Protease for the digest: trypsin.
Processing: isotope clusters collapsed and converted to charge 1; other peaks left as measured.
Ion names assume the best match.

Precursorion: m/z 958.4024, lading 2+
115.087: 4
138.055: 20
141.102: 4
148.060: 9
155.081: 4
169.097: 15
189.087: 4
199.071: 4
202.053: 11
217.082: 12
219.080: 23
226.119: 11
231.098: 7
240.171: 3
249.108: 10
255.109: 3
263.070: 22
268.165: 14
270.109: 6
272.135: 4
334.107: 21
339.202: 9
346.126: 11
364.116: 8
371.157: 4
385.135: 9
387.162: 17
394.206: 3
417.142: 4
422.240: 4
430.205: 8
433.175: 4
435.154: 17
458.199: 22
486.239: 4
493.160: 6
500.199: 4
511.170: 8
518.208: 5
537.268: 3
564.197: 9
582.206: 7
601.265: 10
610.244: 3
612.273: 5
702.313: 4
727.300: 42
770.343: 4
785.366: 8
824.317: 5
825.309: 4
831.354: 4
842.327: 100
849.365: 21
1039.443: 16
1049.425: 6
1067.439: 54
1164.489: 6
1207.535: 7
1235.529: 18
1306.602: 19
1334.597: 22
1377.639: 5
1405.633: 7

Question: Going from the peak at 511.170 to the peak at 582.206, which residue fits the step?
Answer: It works out to 71.036, which fits alanine (A) (residue mass 71.037).

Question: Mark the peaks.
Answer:
842.327	b8
1067.439	b10
727.300	b7
219.080	int. AM[Oxidation]
263.070	int. M[Oxidation]D
458.199	b4
1334.597	b13
849.365	y8
334.107	int. AM[Oxidation]D
1306.602	a13
1235.529	b12
387.162	b3
435.154	int. AM[Oxidation]DT
1039.443	a10
169.097	int. AP
268.165	int. PAV
217.082	int. DT
346.126	y3-H2O
226.119	int. PQ
601.265	int. PAVAM[Oxidation]D
249.108	y2
148.060	y1
564.197	y5-H2O
385.135	int. PGDD
339.202	int. PAVA
364.116	int. M[Oxidation]DT
785.366	y8-CH4SO
430.205	a4
511.170	y4
582.206	y5
1207.535	a12
231.098	y2-H2O
1405.633	b14
1049.425	b10-H2O
1164.489	b11
493.160	y4-H2O
270.109	int. PGD
824.317	b8-H2O
518.208	y5-CH4SO
612.273	b6
1377.639	a14
486.239	int. PAVAM[Oxidation]
141.102	int. AP-CO
272.135	b2
433.175	int. VAM[Oxidation]D
199.071	int. DT-H2O
189.087	int. DT-CO
155.081	int. PG
831.354	y8-H2O
255.109	b2-NH3
610.244	int. PGDDPQ
394.206	int. PQPA

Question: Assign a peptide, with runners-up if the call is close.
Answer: DRDAPGDDPQPAVAM[Oxidation]DTE
Probability: 99%

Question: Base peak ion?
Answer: The peak at m/z 842.327 is the ion b8, which here means the first 8 residues (DRDAPGDD), charge 1+.

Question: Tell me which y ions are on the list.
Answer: y1, y2, y4, y5 and y8.

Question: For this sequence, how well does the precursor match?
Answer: By calculation the m/z is 958.4024, which means an error of +0.1 ppm.